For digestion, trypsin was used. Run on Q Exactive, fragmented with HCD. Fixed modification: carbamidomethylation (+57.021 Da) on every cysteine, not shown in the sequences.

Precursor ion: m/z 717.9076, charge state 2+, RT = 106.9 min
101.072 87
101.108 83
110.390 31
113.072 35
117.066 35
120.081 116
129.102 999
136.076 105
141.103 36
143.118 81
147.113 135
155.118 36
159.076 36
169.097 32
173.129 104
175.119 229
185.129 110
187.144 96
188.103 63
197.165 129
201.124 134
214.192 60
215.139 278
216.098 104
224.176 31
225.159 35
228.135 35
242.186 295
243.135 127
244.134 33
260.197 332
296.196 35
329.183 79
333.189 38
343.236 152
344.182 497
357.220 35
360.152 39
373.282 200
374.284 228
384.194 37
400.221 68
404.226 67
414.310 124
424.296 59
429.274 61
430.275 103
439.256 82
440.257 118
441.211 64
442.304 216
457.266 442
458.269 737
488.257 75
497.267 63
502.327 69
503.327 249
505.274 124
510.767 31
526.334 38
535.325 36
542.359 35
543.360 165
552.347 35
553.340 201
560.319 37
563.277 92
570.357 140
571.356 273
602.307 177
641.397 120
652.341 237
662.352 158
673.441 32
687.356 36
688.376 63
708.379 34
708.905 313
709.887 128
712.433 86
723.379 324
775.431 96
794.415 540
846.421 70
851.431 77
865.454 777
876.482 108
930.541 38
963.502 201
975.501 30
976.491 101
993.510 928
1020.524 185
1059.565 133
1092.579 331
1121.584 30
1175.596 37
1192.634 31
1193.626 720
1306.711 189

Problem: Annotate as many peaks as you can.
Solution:
175.119: y1 +R
333.189: y3 +SA
404.226: y4 +A
505.274: y5 +T
652.341: y6 +F
723.379: y7 +A
794.415: y8 +A
865.454: y9 +A
993.510: y10 +Q
1092.579: y11 +V
1193.626: y12 +T
1306.711: y13 +L
242.186: b2 +KL
343.236: b3 +T
442.304: b4 +V
570.357: b5 +Q
641.397: b6 +A
712.433: b7 +A
930.541: b9 +AF
975.501: y10-H2O
976.491: y10-NH3
488.257: y10-H2O^2
224.176: b2-H2O
225.159: b2-NH3
424.296: b4-H2O
552.347: b5-H2O
553.340: b5-NH3
457.266: b9-NH3^2
101.108: a1
214.192: a2
414.310: a4
708.905: p-H2O^2
159.076: internal AS
173.129: internal TV-CO
187.144: internal LT-CO
201.124: internal TV
215.139: internal LT
228.135: internal VQ
329.183: internal TVQ
400.221: internal TVQA
101.072: imm Q
120.081: imm F

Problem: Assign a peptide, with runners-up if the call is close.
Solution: KLTVQAAAFTASAR 99%